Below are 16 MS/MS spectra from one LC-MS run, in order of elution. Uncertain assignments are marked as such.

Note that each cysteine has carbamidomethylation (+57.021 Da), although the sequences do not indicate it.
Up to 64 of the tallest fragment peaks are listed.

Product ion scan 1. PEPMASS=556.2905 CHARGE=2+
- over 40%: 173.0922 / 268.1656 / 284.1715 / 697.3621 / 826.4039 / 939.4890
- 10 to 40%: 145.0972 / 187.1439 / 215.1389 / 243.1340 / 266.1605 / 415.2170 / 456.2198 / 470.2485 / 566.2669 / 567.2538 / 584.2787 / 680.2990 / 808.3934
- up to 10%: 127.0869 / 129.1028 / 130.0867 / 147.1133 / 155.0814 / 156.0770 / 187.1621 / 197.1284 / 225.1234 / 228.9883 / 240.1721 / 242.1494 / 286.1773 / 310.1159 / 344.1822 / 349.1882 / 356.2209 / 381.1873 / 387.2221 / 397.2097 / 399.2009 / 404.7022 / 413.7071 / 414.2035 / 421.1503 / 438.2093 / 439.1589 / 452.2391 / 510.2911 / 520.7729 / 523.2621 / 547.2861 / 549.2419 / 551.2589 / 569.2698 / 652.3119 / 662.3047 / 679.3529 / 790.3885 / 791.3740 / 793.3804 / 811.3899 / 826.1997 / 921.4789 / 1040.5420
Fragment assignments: nothing assigned
Best hit: no peptide assigned

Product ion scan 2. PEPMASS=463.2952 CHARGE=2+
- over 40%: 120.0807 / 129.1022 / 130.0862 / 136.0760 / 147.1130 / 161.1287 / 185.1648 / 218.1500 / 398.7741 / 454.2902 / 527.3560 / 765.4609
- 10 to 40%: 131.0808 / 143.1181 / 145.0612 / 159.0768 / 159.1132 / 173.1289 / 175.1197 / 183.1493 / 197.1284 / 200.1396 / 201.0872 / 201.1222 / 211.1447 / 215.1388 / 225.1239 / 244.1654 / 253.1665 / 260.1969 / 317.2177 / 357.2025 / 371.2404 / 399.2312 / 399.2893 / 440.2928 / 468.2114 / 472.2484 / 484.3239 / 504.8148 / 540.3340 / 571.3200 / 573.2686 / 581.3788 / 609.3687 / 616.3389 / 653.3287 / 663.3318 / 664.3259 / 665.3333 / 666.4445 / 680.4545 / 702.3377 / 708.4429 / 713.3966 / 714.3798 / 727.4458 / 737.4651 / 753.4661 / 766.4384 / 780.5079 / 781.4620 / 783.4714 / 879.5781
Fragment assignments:
| m/z | ion |
|---|---|
| 147.1130 | y1+ +K |
| 260.1969 | y2+ +L |
| 317.2177 | y3+ +G |
| 527.3560 | y5+ +PL |
| 399.2312 | b3+ +RLE |
| 609.3687 | b5+ +PL |
| 129.1022 | y1-H2O+ |
| 130.0862 | y1-NH3+ |
| 253.1665 | b2-NH3+ |
| 371.2404 | a3+ |
| 581.3788 | a5+ |
| 454.2902 | precursor-H2O++ |
Best hit: RLEPLGLK
Chance of being right: 45%

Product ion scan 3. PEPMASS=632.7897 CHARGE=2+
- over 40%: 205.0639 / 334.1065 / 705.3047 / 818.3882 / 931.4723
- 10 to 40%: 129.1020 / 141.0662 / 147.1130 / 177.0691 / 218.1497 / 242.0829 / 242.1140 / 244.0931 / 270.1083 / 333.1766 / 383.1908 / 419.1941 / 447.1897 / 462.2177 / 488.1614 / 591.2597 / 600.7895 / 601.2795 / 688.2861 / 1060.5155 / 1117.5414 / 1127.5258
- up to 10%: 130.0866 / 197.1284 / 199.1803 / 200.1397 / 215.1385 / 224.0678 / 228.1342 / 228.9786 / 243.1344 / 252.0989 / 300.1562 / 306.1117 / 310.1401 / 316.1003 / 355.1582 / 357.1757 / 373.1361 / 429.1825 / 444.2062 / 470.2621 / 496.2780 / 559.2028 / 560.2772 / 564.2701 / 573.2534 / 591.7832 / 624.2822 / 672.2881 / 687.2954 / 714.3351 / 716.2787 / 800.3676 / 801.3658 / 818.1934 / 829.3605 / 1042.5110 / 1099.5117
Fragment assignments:
| m/z | ion |
|---|---|
| 147.1130 | y1+ +K |
| 218.1497 | y2+ +A |
| 333.1766 | y3+ +D |
| 462.2177 | y4+ +E |
| 591.2597 | y5+ +E |
| 705.3047 | y6+ +N |
| 818.3882 | y7+ +I |
| 931.4723 | y8+ +I |
| 1060.5155 | y9+ +E |
| 1117.5414 | y10+ +G |
| 205.0639 | b2+ +M[+15.9949]G |
| 334.1065 | b3+ +E |
| 447.1897 | b4+ +I |
| 560.2772 | b5+ +I |
| 129.1020 | y1-H2O+ |
| 130.0866 | y1-NH3+ |
| 200.1397 | y2-H2O+ |
| 444.2062 | y4-H2O+ |
| 573.2534 | y5-H2O+ |
| 687.2954 | y6-H2O+ |
| 801.3658 | y7-NH3+ |
| 1042.5110 | y9-H2O+ |
| 141.0662 | b2-CH4SO+ |
| 270.1083 | b3-CH4SO+ |
| 383.1908 | b4-CH4SO+ |
| 429.1825 | b4-H2O+ |
| 496.2780 | b5-CH4SO+ |
| 177.0691 | a2+ |
| 306.1117 | a3+ |
| 419.1941 | a4+ |
| 600.7895 | precursor-CH4SO++ |
| 624.2822 | precursor-NH3++ |
| 215.1385 | int(EI-CO) |
| 228.1342 | int(IN) |
| 243.1344 | int(EI) |
| 244.0931 | int(NE) |
| 300.1562 | int(GEI) |
| 357.1757 | int(INE) |
| 373.1361 | int(NEE) |
| 470.2621 | int(EIIN) |
| 488.1614 | int(NEED) |
Best hit: M[+15.9949]GEIINEEDAK
Chance of being right: 99%
Precursor error: -0.3 ppm
Order not fixed by the main ion series: none

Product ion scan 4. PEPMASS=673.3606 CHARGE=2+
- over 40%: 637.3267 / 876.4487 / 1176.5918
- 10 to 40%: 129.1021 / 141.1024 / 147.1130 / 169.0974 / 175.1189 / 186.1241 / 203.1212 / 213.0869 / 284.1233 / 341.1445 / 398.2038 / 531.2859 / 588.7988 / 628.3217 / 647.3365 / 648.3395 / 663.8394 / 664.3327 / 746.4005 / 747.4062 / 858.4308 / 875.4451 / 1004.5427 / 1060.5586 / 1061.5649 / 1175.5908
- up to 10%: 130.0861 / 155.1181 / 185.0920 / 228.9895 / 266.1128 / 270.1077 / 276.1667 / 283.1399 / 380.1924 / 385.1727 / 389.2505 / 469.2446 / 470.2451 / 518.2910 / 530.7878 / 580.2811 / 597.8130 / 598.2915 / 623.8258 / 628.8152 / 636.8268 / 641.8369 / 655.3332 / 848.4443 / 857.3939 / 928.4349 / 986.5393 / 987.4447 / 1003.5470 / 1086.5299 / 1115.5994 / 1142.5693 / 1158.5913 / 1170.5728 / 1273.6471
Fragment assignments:
| m/z | ion |
|---|---|
| 147.1130 | y1+ +K |
| 1115.5994 | y9+ |
| 623.8258 | y10++ +M |
| 858.4308 | b7+ |
| 987.4447 | b8+ +E |
| 1086.5299 | b9+ +V |
| 129.1021 | y1-H2O+ |
| 130.0861 | y1-NH3+ |
| 203.1212 | a2+ |
Best hit: VMEEVNREVLK
Chance of being right: 90%
Precursor error: -0.4 ppm
Order not fixed by the main ion series: E3-R7

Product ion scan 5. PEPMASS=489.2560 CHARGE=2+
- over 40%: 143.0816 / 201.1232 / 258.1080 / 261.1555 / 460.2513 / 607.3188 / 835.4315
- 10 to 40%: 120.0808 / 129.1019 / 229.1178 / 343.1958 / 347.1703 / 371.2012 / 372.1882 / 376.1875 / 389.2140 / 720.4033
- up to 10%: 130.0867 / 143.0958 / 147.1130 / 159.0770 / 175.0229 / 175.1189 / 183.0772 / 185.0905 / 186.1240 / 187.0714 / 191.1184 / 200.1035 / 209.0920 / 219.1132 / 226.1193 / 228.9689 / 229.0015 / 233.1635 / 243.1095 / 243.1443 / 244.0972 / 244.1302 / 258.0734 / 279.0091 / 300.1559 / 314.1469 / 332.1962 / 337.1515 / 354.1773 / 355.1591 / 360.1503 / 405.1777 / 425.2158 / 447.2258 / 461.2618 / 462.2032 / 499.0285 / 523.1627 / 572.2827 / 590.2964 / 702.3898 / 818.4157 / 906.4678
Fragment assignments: nothing assigned
Best hit: unknown

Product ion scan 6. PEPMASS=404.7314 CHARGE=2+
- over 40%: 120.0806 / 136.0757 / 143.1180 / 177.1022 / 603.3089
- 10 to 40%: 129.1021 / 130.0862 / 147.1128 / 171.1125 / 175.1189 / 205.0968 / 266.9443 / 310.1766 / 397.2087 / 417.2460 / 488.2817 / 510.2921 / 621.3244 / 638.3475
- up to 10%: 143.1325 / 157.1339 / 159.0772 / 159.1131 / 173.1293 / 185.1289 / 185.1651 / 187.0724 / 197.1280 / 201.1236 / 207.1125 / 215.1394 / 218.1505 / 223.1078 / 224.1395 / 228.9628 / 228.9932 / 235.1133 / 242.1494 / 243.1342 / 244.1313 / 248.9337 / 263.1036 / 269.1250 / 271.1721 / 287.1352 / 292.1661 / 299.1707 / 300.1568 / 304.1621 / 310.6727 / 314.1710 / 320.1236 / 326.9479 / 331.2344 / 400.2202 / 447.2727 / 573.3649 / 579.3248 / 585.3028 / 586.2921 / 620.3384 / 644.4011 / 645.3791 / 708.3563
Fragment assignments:
| m/z | ion |
|---|---|
| 147.1128 | y1+ +K |
| 310.1766 | y2+ +Y |
| 397.2087 | y3+ +S |
| 510.2921 | y4+ +L |
| 638.3475 | y5+ +Q |
| 171.1125 | b2+ +GL |
| 299.1707 | b3+ +Q |
| 129.1021 | y1-H2O+ |
| 130.0862 | y1-NH3+ |
| 292.1661 | y2-H2O+ |
| 620.3384 | y5-H2O+ |
| 621.3244 | y5-NH3+ |
| 310.6727 | y5-H2O++ |
| 143.1180 | a2+ |
| 271.1721 | a3+ |
| 136.0757 | immonium Y |
Best hit: GLQLSYK
Chance of being right: 85%
Precursor error: -1.0 ppm
Order not fixed by the main ion series: G1-L2

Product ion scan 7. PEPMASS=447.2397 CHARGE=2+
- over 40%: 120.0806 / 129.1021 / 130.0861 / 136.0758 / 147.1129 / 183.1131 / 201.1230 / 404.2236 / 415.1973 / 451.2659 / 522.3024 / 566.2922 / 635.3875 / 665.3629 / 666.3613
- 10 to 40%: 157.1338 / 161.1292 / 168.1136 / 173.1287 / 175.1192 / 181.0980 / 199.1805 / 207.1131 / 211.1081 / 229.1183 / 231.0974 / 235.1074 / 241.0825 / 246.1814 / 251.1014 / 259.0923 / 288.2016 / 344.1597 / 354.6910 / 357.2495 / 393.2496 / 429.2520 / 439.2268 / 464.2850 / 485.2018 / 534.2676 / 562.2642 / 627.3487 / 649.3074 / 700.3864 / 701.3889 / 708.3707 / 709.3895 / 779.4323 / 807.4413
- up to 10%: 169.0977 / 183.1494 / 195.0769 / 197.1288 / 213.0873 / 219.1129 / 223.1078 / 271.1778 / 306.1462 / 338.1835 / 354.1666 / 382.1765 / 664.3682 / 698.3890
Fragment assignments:
| m/z | ion |
|---|---|
| 175.1192 | y1+ +R |
| 288.2016 | y2+ +L |
| 451.2659 | y3+ +Y |
| 522.3024 | y4+ +A |
| 635.3875 | y5+ +L |
| 259.0923 | b2+ +EE |
| 271.1778 | y2-NH3+ |
| 241.0825 | b2-H2O+ |
| 354.1666 | b3-H2O+ |
| 231.0974 | a2+ |
| 136.0758 | immonium Y |
Best hit: EELAYLR
Chance of being right: 85%
Precursor error: -0.7 ppm
Order not fixed by the main ion series: none

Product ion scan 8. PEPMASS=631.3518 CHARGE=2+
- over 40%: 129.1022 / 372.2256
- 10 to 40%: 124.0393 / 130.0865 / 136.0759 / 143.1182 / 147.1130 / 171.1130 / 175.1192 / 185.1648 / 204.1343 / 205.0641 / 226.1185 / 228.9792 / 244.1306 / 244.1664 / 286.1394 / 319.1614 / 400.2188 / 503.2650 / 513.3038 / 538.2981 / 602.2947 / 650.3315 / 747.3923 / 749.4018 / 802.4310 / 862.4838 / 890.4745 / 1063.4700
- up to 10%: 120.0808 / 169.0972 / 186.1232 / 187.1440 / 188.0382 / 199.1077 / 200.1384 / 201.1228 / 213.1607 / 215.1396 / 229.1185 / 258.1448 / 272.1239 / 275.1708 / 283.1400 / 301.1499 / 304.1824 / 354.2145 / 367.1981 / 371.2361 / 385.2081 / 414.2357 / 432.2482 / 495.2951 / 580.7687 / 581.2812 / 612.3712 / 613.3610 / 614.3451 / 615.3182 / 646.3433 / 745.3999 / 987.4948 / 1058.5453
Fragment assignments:
| m/z | ion |
|---|---|
| 147.1130 | y1+ +K |
| 204.1343 | y2+ +G |
| 275.1708 | y3+ +A |
| 372.2256 | y4+ +P |
| 503.2650 | y5+ +M |
| 650.3315 | y6+ +F |
| 749.4018 | y7+ +V |
| 862.4838 | y8+ +I |
| 272.1239 | b3+ +VGD |
| 400.2188 | b4+ +K |
| 513.3038 | b5+ +I |
| 612.3712 | b6+ +V |
| 890.4745 | b8+ +FM |
| 130.0865 | y1-NH3+ |
| 186.1232 | y2-H2O+ |
| 258.1448 | y3-NH3+ |
| 354.2145 | y4-H2O+ |
| 495.2951 | b5-H2O+ |
| 129.1022 | a2+ |
| 244.1306 | a3+ |
| 169.0972 | int(PA) |
| 185.1648 | int(IV-CO) |
| 213.1607 | int(IV) |
| 226.1185 | int(PAG) |
| 301.1499 | int(GDK) |
| 414.2357 | int(GDKI) |
| 120.0808 | immonium F |
Best hit: VGDKIVFMPAGK
Chance of being right: 99%
Precursor error: -0.8 ppm
Order not fixed by the main ion series: V1-D3

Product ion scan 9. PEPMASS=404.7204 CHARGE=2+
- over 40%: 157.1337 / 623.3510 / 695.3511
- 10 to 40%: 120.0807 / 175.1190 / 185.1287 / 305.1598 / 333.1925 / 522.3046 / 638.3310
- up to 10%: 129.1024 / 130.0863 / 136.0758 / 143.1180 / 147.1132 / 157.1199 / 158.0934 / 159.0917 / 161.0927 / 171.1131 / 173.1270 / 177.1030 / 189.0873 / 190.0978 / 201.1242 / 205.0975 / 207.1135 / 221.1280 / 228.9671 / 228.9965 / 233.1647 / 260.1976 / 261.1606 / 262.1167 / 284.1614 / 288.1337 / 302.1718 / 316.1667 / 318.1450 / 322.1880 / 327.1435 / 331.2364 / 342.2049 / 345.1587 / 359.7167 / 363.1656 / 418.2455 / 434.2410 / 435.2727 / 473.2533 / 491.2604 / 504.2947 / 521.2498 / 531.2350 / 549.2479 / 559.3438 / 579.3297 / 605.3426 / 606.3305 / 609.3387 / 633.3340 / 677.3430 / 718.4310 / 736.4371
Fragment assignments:
| m/z | ion |
|---|---|
| 147.1132 | y1+ +K |
| 333.1925 | y2+ +W |
| 434.2410 | y3+ +T |
| 491.2604 | y4+ +G |
| 638.3310 | y5+ +F |
| 695.3511 | y6+ +G |
| 171.1131 | b2+ +IG |
| 129.1024 | y1-H2O+ |
| 130.0863 | y1-NH3+ |
| 316.1667 | y2-NH3+ |
| 473.2533 | y4-H2O+ |
| 677.3430 | y6-H2O+ |
| 143.1180 | a2+ |
| 262.1167 | int(GFG) |
| 327.1435 | int(GTW-H2O) |
| 345.1587 | int(GTW) |
| 363.1656 | int(GFGT) |
| 120.0807 | immonium F |
| 159.0917 | immonium W |
Best hit: IGFGTWK
Chance of being right: 98%
Precursor error: -2.1 ppm
Order not fixed by the main ion series: none

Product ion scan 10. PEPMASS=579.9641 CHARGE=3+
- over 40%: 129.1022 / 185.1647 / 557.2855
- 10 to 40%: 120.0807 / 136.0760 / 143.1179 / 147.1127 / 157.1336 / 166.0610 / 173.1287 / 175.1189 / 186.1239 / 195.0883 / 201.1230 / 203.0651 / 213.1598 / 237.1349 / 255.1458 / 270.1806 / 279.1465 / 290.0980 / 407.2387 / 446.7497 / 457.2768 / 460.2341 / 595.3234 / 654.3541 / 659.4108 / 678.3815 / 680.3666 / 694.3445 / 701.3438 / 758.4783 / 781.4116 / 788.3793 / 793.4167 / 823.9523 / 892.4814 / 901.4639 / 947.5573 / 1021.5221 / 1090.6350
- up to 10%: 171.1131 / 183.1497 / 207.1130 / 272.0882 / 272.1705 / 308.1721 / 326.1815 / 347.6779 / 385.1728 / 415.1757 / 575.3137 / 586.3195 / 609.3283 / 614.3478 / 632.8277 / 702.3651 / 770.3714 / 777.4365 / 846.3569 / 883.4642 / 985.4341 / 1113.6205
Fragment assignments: nothing assigned
Best hit: no confident match
Seems to contain ions of: KGGTIEDSILVHGLVLDKEVVHPGMPR, 5+, precursor 580.12. Ions: y1+ 175.1189, b2+ 186.1239, y2+ 272.1705, b5+ 457.2768, y4+ 460.2341, y5+ 557.2855, b6+ 586.3195, y6+ 694.3445, b7+ 701.3438, b8+ 788.3793, y7+ 793.4167, y8+ 892.4814, b9+ 901.4639, y9+ 1021.5221, b11+ 1113.6205

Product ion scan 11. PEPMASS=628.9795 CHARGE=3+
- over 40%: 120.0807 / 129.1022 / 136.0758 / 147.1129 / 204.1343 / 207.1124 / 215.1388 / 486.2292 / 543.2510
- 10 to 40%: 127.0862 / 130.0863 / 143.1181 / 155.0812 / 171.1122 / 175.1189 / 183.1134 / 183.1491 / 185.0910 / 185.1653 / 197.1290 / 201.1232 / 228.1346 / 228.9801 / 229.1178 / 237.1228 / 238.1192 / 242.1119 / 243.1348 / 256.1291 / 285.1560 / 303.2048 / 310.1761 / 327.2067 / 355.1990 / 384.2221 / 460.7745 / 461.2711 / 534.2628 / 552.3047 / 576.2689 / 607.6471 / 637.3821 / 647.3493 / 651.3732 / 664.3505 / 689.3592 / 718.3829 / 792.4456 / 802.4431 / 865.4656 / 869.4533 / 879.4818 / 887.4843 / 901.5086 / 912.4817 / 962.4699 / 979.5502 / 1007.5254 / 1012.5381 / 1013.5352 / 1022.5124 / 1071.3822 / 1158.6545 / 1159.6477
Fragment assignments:
| m/z | ion |
|---|---|
| 147.1129 | y1+ +K |
| 310.1761 | y2+ +Y |
| 552.3047 | y4+ +EL |
| 651.3732 | y5+ +V |
| 879.4818 | y7+ +DI |
| 869.4533 | y15++ |
| 129.1022 | y1-H2O+ |
| 130.0863 | y1-NH3+ |
| 607.6471 | precursor-CH4SO+++ |
| 136.0758 | immonium Y |
Best hit: M[+15.9949]GEDSTKLQDIVELYK
Chance of being right: 90%
Precursor error: -1.0 ppm
Order not fixed by the main ion series: G2-Q9, D10-I11, E13-L14

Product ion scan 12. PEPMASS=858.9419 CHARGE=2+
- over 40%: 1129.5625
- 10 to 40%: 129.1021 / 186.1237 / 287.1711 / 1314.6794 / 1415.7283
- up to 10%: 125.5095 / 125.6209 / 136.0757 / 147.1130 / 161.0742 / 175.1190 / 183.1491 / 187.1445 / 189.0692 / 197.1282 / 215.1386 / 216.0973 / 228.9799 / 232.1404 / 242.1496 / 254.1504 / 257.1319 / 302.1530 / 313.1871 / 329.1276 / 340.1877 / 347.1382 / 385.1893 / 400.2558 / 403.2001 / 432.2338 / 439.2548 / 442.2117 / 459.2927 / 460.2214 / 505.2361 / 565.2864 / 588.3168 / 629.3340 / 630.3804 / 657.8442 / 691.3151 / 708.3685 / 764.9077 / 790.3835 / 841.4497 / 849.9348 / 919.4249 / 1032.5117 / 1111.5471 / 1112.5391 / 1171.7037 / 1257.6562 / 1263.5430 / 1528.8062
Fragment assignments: nothing assigned
Best hit: unidentified

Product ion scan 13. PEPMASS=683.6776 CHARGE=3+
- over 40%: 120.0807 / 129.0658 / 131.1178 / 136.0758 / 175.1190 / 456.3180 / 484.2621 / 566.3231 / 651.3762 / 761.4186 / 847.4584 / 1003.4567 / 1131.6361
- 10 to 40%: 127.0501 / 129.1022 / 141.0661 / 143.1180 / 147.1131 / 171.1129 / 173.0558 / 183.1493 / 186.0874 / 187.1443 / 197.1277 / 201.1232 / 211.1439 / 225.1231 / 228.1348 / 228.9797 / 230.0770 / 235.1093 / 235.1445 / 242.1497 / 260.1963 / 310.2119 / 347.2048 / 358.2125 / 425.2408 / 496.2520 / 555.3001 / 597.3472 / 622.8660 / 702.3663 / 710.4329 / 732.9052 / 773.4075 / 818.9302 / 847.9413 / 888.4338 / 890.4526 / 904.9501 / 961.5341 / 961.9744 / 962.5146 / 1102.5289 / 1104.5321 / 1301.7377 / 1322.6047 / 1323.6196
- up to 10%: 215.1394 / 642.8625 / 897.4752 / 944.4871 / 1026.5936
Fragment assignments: nothing assigned
Best hit: unassigned

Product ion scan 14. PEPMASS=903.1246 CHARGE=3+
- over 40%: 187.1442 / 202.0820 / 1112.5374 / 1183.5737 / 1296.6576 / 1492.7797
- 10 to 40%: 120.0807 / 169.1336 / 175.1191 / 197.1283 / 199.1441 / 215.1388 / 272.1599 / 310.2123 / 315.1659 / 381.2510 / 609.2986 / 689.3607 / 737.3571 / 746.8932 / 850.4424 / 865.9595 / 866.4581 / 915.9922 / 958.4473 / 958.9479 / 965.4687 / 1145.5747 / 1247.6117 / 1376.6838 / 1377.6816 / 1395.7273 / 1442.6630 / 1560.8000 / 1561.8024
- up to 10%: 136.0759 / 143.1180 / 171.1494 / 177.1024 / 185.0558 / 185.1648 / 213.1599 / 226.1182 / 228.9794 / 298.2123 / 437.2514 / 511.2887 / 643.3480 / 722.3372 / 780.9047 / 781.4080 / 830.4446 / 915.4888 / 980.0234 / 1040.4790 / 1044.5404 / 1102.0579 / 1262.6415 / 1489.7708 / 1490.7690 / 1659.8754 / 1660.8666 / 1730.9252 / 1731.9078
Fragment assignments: nothing assigned
Best hit: unassigned

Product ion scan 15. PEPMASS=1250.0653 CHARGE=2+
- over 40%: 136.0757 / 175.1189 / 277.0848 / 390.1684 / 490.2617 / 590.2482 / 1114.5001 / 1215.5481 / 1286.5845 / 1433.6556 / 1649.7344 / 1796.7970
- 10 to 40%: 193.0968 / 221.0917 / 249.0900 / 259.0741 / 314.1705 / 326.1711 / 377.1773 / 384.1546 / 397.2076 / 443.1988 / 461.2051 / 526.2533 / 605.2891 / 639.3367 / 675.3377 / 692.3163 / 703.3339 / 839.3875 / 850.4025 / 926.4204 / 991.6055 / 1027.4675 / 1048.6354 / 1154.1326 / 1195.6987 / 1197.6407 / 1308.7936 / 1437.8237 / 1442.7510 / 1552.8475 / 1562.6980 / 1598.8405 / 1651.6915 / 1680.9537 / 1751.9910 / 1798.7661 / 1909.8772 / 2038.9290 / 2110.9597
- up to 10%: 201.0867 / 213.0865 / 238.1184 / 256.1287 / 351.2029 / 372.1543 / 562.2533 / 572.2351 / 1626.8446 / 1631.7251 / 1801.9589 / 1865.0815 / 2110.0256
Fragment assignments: nothing assigned
Best hit: none found

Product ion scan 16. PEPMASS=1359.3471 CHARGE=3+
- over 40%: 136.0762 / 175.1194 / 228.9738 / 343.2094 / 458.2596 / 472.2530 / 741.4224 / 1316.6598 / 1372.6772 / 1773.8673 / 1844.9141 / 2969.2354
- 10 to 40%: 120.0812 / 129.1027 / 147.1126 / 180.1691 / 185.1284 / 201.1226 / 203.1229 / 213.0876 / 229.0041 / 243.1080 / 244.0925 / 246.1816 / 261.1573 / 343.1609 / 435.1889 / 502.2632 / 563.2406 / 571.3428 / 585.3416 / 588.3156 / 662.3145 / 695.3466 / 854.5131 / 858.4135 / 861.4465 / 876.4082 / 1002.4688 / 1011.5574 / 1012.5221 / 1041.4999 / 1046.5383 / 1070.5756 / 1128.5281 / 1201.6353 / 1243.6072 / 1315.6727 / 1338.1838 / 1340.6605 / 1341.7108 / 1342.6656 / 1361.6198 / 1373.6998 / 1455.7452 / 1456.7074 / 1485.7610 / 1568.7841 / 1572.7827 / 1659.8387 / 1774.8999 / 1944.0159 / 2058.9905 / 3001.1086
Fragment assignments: nothing assigned
Best hit: unknown

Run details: Conditions of this sample: organism: Metallosphaera javensis and Candidatus Micrarchaeota ARM-1; material: whole cells; treatment: co-culture with symbiont ARM-1. Enzymatic digestion was performed using trypsin. Acquisition details: instrument Orbitrap Exploris 480, fragmentation HCD.